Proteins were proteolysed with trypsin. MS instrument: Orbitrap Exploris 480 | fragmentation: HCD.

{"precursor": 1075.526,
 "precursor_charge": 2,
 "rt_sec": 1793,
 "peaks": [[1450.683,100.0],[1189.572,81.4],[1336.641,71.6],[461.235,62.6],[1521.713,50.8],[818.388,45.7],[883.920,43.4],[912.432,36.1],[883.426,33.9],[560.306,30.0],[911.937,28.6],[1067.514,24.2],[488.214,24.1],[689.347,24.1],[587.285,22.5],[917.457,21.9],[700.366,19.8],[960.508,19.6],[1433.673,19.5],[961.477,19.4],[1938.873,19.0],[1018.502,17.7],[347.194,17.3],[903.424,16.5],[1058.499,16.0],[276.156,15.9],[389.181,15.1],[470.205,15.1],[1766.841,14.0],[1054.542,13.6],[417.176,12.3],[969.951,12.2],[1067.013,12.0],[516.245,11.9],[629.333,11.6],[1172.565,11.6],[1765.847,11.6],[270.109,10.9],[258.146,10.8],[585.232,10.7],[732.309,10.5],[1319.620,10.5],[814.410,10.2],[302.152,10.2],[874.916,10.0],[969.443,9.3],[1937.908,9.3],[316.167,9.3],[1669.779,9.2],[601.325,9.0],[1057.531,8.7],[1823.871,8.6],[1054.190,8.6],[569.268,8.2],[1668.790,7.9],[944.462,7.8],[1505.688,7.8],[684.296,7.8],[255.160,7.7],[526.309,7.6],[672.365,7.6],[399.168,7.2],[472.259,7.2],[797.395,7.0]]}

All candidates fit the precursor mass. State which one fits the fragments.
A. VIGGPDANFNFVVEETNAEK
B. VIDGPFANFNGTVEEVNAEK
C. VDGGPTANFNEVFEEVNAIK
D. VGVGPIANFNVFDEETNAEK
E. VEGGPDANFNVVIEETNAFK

Choice B, VIDGPFANFNGTVEEVNAEK. The matched b and y ions number 8 for A, 22 for B, 0 for C, 3 for D and 1 for E.

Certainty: almost certain
Interpreted peaks: 258.146 is y2-18; 270.109 is int. DGP; 276.156 is y2; 302.152 is int. GPF; 316.167 is int. PFA; 347.194 is y3; 417.176 is int. DGPF; 461.235 is y4; 560.306 is y5; 629.333 is b6; 689.347 is y6; 700.366 is b7; 797.395 is b8-17; 814.410 is b8; 818.388 is y7; 874.916 is y16-17^2; 883.426 is y16^2; 883.920 is y16^2 iso1; 903.424 is y17-17^2; 911.937 is y17^2; 912.432 is y17^2 iso1; 917.457 is y8; 944.462 is b9-17; 961.477 is b9; 969.443 is y18^2; 969.951 is y18^2 iso1; 1018.502 is y9; 1058.499 is b10-17; 1067.013 is precursor-17^2; 1067.514 is precursor-17^2 iso1; 1189.572 is y11; 1319.620 is y12-17; 1336.641 is y12; 1433.673 is y13-17; 1450.683 is y13; 1521.713 is y14; 1668.790 is y15; 1669.779 is y15 iso1; 1765.847 is y16; 1766.841 is y16 iso1; 1937.908 is y18